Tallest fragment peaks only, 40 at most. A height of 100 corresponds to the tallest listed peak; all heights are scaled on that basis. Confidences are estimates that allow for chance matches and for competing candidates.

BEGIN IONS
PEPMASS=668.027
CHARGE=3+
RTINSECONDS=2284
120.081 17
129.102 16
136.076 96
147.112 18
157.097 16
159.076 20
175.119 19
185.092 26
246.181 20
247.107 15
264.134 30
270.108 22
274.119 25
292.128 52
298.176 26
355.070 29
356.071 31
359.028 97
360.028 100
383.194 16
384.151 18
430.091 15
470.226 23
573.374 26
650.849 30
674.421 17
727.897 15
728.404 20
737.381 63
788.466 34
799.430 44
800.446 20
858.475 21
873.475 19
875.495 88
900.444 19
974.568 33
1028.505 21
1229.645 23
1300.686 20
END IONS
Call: SPLGDPVAYQVSNTTIALR (confidence 99%)
PTMs: none; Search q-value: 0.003; Observed mass: 2001.059 Da
Peak annotations:
- 136.076: imm(Y)
- 157.097: a2
- 175.119: y1
- 185.092: b2
- 264.134: int. YQ-CO
- 270.108: int. GDP
- 292.128: int. YQ
- 298.176: b3
- 383.194: int. PLGD
- 470.226: b5
- 573.374: y5
- 674.421: y6
- 737.381: b8
- 788.466: y7
- 858.475: y8-NH3
- 875.495: y8
- 900.444: b9
- 974.568: y9
- 1028.505: b10

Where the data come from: enzyme=trypsin. The mass spectrometer used was Q Exactive HF, with HCD as the fragmentation method.